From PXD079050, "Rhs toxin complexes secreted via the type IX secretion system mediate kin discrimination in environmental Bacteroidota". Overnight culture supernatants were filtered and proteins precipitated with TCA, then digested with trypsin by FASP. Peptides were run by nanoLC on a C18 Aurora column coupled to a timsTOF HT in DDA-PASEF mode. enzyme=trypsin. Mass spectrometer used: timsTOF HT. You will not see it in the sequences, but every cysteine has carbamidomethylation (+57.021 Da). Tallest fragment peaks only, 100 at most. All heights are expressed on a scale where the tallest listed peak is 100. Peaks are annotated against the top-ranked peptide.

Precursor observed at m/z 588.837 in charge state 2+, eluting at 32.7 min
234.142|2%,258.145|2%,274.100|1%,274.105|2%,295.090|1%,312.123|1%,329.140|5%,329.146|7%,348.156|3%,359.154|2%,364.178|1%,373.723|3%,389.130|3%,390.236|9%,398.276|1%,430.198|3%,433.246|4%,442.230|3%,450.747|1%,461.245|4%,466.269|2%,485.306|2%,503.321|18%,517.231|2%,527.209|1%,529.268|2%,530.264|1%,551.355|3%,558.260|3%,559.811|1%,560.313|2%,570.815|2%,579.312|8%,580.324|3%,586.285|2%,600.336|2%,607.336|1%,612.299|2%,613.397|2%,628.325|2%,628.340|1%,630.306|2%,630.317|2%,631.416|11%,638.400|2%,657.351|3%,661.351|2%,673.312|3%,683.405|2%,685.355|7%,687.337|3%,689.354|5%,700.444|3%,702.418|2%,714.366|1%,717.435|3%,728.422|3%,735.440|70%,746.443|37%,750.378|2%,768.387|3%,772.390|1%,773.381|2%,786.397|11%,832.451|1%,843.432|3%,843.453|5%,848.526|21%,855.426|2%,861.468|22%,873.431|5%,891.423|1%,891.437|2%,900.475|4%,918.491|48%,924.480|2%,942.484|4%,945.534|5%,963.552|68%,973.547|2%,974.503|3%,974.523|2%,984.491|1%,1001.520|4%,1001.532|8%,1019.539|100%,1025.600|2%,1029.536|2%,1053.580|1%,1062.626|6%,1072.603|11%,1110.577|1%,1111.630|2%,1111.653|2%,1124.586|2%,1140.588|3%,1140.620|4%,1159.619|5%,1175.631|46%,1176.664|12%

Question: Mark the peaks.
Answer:
- y4, 551.355
- y6, 735.440
- y7, 848.526
- y8, 963.552
- y9, 1062.626
- b3, 329.146
- b4, 442.230
- y6-H2O, 717.435
- y8-H2O, 945.534
- b3-NH3, 312.123
- precursor-NH3++, 580.324
- precursor, 1176.664
- int. PSY, 348.156

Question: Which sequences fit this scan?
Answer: NVDLPSYLKK 99%